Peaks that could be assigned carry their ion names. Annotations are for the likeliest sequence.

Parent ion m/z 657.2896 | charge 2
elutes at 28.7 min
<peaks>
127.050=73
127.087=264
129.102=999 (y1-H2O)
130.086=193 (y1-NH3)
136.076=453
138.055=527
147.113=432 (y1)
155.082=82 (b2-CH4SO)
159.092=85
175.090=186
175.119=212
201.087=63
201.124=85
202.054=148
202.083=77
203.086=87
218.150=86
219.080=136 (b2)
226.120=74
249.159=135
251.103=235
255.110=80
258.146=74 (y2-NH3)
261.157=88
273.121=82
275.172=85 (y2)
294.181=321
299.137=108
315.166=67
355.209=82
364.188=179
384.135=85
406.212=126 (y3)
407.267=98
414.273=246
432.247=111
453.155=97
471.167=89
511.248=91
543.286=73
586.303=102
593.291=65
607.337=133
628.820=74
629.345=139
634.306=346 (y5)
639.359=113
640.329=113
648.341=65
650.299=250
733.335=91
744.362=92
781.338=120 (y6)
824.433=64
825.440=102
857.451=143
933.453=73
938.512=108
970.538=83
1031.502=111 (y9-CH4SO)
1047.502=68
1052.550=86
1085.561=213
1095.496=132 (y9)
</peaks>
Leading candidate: AM(+15.99)NSLM(+15.99)PMMQK (confidence 65%) / AM(+15.99)NSLMPM(+15.99)MQK (confidence 35%)
These differ only in where the modification sits.

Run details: Enzyme: trypsin. Mass spectrometer Orbitrap Exploris 480, fragmentation HCD.